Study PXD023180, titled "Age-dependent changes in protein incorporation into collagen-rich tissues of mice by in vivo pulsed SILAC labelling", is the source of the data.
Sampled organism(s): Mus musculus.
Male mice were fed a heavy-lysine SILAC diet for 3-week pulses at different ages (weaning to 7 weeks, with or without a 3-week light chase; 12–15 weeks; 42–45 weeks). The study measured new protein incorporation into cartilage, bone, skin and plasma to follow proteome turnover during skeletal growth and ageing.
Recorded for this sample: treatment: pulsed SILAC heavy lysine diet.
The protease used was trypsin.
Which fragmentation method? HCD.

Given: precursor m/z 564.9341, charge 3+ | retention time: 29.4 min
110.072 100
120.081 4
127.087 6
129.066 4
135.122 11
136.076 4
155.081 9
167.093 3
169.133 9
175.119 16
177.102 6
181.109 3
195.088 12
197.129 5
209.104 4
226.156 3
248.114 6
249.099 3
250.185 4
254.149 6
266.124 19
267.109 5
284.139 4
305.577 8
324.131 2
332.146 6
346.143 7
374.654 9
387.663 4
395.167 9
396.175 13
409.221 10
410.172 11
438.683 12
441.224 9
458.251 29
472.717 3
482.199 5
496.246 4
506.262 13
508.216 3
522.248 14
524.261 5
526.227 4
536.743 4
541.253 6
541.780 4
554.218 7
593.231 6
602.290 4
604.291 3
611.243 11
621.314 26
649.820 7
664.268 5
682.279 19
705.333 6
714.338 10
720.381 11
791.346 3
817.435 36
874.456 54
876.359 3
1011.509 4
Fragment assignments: 175.119 y1, 458.251 y3, 621.314 y4, 720.381 y5, 817.435 y6, 409.221 y6(2+), 874.456 y7, 1011.509 y8, 506.262 y8(2+), 541.780 y9(2+), 649.820 y11(2+), 714.338 y12(2+), 522.248 y13(3+), 541.253 y14(3+), 129.066 b2, 266.124 b3, 395.167 b4, 482.199 b5, 611.243 b6, 682.279 b7, 410.172 b8(2+), 876.359 b9, 438.683 b9(2+), 536.743 b11(2+), 441.224 y3-NH3, 604.291 y4-NH3, 705.333 y12-H2O(2+), 248.114 b3-H2O, 593.231 b6-H2O, 664.268 b7-H2O, 127.087 int. GP-CO, 155.081 int. GP, 167.093 int. GH-CO, 169.133 int. PV-CO, 181.109 int. AH-CO, 195.088 int. GH, 197.129 int. PV, 209.104 int. AH, 249.099 int. HE-H2O, 254.149 int. GPV, 267.109 int. HE, 284.139 int. PW, 324.131 int. GHE, 110.072 immonium H, 136.076 immonium Y
Top hit: AGHESEAHGPVYPWR - firm, 99%
Chemical formula: C76H105N23O22 | Monoisotopic mass: 1691.7805 Da | Bond coverage: 13 of 14 | Source protein: Cartilage intermediate layer protein 2 (Cilp2, D3Z7H8) | Location: 874-888 | Precursor neutral mass: 1691.780 Da | Stretches of unproven order: P13-W14